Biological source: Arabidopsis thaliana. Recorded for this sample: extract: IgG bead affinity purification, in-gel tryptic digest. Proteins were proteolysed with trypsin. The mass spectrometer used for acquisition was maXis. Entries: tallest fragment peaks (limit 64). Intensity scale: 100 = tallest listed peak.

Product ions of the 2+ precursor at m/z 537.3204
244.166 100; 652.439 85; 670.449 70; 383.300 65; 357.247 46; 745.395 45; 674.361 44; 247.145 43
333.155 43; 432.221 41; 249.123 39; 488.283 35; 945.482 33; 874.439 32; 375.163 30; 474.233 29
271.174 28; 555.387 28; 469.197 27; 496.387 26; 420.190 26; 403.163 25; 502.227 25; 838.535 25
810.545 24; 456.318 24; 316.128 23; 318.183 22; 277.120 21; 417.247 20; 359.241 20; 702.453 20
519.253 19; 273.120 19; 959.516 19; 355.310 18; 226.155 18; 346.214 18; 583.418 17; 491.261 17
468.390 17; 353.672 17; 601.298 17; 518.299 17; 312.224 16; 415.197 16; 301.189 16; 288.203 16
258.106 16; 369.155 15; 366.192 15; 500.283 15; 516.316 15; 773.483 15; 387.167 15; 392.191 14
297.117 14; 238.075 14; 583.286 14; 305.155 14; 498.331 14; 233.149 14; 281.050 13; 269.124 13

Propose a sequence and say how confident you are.
VSNAFVVLPK (confidence 99%)

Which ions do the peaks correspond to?
y2-H2O: 226.155
y2: 244.166
y3: 357.247
y4: 456.318
a5: 491.261
b5-NH3: 502.227
b5: 519.253
y5: 555.387
b6-NH3: 601.298
y6: 702.453
y7: 773.483

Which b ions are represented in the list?
b5.

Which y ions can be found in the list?
y2, y3, y4, y5, y6 and y7.

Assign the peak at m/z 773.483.
m/z 773.483, ion y7, the last 7 residues (AFVVLPK), charge 1+.

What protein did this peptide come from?
Mediator of RNA polymerase II transcription subunit 8 (MED8, Q4V3C1), residues 84 to 93; number of other genes with the same peptide: 3.